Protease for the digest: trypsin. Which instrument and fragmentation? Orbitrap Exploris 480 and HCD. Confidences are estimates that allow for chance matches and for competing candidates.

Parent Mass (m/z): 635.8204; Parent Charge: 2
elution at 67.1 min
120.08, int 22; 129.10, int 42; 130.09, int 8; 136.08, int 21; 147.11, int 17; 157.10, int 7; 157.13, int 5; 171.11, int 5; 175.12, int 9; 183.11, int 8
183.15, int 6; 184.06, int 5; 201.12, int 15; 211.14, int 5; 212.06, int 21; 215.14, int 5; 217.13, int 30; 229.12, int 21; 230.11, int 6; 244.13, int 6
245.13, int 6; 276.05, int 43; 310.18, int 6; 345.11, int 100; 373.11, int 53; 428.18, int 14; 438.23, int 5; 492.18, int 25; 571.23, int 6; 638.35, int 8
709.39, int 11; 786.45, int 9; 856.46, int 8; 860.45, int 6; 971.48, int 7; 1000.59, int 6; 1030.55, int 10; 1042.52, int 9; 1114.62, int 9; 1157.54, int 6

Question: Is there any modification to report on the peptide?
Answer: None to report.

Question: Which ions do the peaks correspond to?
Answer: {"120.08": "immonium F", "129.10": "y(1)-H2O", "130.09": "y(1)-NH3", "136.08": "immonium Y", "147.11": "y(1)", "201.12": "a(2)", "229.12": "b(2)", "310.18": "y(2)", "438.23": "y(3)", "638.35": "y(5)", "709.39": "y(6)", "856.46": "y(7)", "971.48": "y(8)", "1042.52": "y(9)", "1157.54": "y(10)"}

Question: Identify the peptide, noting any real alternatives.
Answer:
1. IDADFASLQYK [0.99]

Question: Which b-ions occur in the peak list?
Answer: b2.